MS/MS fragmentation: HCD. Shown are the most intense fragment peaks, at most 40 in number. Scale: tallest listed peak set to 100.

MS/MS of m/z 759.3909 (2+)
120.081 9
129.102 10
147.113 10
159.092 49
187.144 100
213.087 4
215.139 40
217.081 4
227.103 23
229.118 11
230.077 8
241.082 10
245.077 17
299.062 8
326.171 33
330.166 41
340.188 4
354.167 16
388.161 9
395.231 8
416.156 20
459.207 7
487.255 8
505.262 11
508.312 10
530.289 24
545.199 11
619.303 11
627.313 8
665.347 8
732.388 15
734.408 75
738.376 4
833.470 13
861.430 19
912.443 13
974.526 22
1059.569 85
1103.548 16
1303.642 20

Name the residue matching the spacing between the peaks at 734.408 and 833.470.
That is a gap of 99.062, so it matches valine (V) (residue mass 99.068).

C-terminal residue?
That is lysine (K).

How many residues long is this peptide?
It contains 13 residues.

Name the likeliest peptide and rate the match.
TLDEPEVPEIFTK [firm, 99%]

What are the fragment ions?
[(120.081, "imm. F"), (129.102, "y1-H2O"), (147.113, "y1"), (187.144, "a2"), (215.139, "b2"), (217.081, "internal-DE-CO"), (227.103, "internal-EP"), (229.118, "internal-LD"), (245.077, "internal-DE"), (326.171, "internal-PEV"), (330.166, "b3"), (340.188, "internal-PEI"), (395.231, "y3"), (459.207, "b4"), (487.255, "internal-PEIF"), (508.312, "y4"), (530.289, "y9(2+)"), (665.347, "internal-PEVPEI"), (734.408, "y6"), (833.470, "y7"), (1059.569, "y9"), (1303.642, "y11")]